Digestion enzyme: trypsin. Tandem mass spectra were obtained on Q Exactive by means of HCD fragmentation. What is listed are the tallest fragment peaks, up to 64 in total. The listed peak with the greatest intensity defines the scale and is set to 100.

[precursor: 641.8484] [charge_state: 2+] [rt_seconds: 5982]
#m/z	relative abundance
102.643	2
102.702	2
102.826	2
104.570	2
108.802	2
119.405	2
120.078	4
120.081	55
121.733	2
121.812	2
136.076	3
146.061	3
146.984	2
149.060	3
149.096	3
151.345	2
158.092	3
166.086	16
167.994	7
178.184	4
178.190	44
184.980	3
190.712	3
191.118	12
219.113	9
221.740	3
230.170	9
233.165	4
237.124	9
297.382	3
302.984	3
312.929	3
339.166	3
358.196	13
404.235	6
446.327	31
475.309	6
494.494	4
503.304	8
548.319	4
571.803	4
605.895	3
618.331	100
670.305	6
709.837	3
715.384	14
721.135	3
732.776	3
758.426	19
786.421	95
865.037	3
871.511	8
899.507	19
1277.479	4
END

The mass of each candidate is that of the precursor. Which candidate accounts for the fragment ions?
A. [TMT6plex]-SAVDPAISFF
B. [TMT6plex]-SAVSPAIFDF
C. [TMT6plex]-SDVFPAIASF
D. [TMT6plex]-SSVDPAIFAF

Result: D, [TMT6plex]-SSVDPAIFAF.

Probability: 0.99
Annotation: imm(F) (120.081) | y1 (166.086) | y2-H2O (219.113) | whole tag (230.170) | y2 (237.124) | b2 (404.235) | a3 (475.309) | b3 (503.304) | b4 (618.331) | b5 (715.384) | a6 (758.426) | b6 (786.421) | a7 (871.511) | b7 (899.507)